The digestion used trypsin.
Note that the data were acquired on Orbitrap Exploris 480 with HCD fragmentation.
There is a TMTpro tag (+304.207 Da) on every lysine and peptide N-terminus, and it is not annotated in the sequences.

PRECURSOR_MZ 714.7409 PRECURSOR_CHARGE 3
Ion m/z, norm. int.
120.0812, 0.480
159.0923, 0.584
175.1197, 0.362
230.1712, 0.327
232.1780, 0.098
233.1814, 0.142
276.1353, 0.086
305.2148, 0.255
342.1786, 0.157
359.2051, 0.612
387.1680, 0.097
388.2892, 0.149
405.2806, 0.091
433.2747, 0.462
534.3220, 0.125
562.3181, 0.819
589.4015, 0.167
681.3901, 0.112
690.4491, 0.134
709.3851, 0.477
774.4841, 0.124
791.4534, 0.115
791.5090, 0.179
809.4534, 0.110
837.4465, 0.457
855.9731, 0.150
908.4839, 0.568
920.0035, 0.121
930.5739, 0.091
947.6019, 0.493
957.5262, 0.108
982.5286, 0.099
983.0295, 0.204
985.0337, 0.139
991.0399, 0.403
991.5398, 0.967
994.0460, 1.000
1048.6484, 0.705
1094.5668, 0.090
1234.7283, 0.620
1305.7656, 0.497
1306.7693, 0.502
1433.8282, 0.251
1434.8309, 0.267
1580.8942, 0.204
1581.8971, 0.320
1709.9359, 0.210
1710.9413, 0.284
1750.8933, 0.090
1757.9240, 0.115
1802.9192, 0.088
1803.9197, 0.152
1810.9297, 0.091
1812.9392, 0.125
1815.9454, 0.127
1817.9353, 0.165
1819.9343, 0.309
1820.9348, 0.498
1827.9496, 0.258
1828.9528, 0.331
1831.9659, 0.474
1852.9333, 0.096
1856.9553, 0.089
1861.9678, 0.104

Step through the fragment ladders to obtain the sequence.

Precursor m/z 714.7409 at 3+ works out to 2141.201 Da neutral mass.

y ladder (C-terminus first), start = water + proton (19.018):
y1 175.1197: +156.1019 = R
y3 359.2051: +184.0854 = a gap that may be P + S (this step gives no order)
y4 791.5090: +432.3039 = K(+304.21)
y? 947.6019: +156.0929 = a gap that may be R, or G + V (this step gives no order)
y? 1048.6484: +101.0465 = T
y? 1234.7283: +186.0799 = W
y? 1305.7656: +71.0373 = A
y? 1433.8282: +128.0626 = Q
y? 1580.8942: +147.0660 = F
y? 1709.9359: +129.0417 = E
Last y ion to whole peptide (MH+): 432.27 = Q with the terminal +304.21

The b ladder begins at 1.007 (a proton) and is read from the N-terminus:
b1 433.2747: +432.2674 = Q with the terminal +304.21
b2 562.3181: +129.0434 = E
b3 709.3851: +147.0670 = F
b4 837.4465: +128.0614 = Q
b5 908.4839: +71.0374 = A
b6 1094.5668: +186.0829 = W

What the steps support is QEFQAWT[156.0929]K[184.0854]R; they leave the rest open.

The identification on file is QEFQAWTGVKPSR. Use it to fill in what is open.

GV accounts for the 156.0929 gap (calc. 156.090).
PS accounts for the 184.0854 gap (calc. 184.085).
The peptide's calculated mass is 2141.188 Da.

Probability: 0.99
Matched peaks: 120.08 -> Imm-F | 159.09 -> Imm-W | 175.12 -> y1 | 276.14 -> int FQ | 305.21 -> cleaved tag | 342.18 -> y3-NH3 | 359.21 -> y3 | 405.28 -> a1 | 433.27 -> b1 | 534.32 -> a2 | 562.32 -> b2 | 589.40 -> int GVK | 681.39 -> a3 | 690.45 -> int TGVK | 709.39 -> b3 | 774.48 -> y4-NH3 | 791.51 -> y4 | 809.45 -> a4 | 837.45 -> b4 | 908.48 -> b5 | 930.57 -> y6-NH3 | 947.60 -> y6 | 1048.65 -> y7 | 1094.57 -> b6 | 1234.73 -> y8 | 1305.77 -> y9 | 1306.77 -> y9 isotope | 1433.83 -> y10 | 1434.83 -> y10 isotope | 1580.89 -> y11 | 1581.90 -> y11 isotope | 1709.94 -> y12 | 1710.94 -> y12 isotope